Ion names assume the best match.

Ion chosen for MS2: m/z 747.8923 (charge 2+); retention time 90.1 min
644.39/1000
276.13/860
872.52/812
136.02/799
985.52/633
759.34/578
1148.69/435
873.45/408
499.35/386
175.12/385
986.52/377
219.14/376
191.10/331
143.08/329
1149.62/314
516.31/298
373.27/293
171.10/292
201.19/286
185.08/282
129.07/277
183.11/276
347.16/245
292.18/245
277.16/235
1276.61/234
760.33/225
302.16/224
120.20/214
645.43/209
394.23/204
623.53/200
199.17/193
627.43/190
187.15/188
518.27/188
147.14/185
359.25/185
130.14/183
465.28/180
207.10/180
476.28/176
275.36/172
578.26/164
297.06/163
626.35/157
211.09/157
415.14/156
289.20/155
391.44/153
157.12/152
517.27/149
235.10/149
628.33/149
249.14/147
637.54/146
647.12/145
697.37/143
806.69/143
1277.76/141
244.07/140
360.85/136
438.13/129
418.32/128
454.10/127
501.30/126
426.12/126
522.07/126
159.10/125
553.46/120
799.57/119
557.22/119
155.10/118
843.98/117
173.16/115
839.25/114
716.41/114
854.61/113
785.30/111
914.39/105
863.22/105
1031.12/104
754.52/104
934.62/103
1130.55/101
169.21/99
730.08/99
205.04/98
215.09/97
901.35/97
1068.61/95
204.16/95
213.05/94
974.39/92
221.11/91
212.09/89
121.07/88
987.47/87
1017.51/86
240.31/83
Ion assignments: 175.12 y1, 516.31 y4, 644.39 y5, 759.34 y6, 872.52 y7, 985.52 y8, 1148.69 y9, 1276.61 y11, 219.14 b2, 276.13 b3, 347.16 b4, 157.12 y1-H2O, 626.35 y5-H2O, 201.19 b2-H2O, 191.10 a2, 120.20 immonium F, 136.02 immonium Y, 645.43 y5 isotope, 760.33 y6 isotope, 873.45 y7 isotope, 986.52 y8 isotope, 1149.62 y9 isotope, 1277.76 y11 isotope
Best match: AFGAYLIDQPLMR (very high, 99%)
Modified residues: none
Elemental formula: C69H107N17O18S
Theoretical neutral mass: 1493.7701 Da
Error: -0.0 ppm
Share of listed intensity explained: 45%
Bond coverage: 9 of 12
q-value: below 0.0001
Protein match: Acyl-CoA dehydrogenase (MSMEG_1387, A0QS85)
Species: Mycolicibacterium smegmatis
Measured neutral mass: 1493.770 Da
Residues the ladder does not order: A1-F2, P10-M12

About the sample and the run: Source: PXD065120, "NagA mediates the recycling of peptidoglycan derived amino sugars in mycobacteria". The sample derives from Mycolicibacterium smegmatis. Conditions of this sample: material: whole cells; medium: Middlebrook 7H9; time: mid-exponential phase (OD600 0.8); genotype: nagA deletion mutant. The peptides come from proteins digested with trypsin. The instrument used was Orbitrap Fusion. Fragment tolerance: 0.5 m/z.